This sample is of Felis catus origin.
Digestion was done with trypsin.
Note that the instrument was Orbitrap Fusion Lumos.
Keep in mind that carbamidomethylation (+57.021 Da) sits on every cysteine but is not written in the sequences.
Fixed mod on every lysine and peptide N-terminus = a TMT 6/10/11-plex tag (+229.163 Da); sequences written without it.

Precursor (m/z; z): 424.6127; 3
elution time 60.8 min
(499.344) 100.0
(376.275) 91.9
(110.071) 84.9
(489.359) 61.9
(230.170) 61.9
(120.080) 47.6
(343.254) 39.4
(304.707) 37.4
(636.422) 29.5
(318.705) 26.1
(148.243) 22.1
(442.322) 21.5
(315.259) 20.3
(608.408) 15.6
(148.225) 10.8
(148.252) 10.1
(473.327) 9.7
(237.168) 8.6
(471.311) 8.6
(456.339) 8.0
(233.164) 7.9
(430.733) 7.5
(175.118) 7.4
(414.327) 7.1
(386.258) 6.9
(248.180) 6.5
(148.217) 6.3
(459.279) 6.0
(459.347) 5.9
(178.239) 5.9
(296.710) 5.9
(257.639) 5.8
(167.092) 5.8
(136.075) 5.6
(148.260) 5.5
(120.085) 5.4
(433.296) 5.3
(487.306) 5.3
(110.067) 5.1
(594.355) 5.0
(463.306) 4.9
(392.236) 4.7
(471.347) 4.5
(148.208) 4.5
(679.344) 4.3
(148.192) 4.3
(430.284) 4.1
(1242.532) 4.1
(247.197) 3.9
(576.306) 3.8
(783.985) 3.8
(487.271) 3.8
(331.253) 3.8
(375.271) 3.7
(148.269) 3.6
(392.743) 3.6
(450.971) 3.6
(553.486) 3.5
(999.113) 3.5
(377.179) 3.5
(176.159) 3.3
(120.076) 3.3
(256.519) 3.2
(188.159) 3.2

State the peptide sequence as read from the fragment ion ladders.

The precursor appears at m/z 424.6127 with charge 3+; its neutral mass is 1270.816 Da.

Take water plus a proton (19.018) as the start and read the y series from the C-terminus:
y1 376.275: +357.257 = K(+229.16)
y2 489.359: +113.084 = L/I
y3 636.422: +147.063 = F
Remaining mass between the last y ion and MH+: 635.40 = a stretch that the mass alone does not identify

For the b series, read from the N-terminus and start from a proton (1.007):
b1 343.254: +342.247 = L/I with the terminal +229.16
b2 442.322: +99.068 = V
b3 499.344: +57.022 = G

Between the cleavages of b 499.344 and y 636.422, by the precursor mass: 137.06 = H

The peptide assignment is LVGHFIK, for which the calculated mass is 1270.817 Da. Telling L from I takes more than these masses.

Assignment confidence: very strong, 98%
Assigned peaks: 376.275 y(1)+; 489.359 y(2)+; 636.422 y(3)+; 343.254 b(1)+; 442.322 b(2)+; 499.344 b(3)+; 318.705 b(4)++; 392.236 b(5)++; 315.259 a(1)+; 414.327 a(2)+; 471.347 a(3)+; 110.071 imm. H; 120.080 imm. F; 230.170 intact tag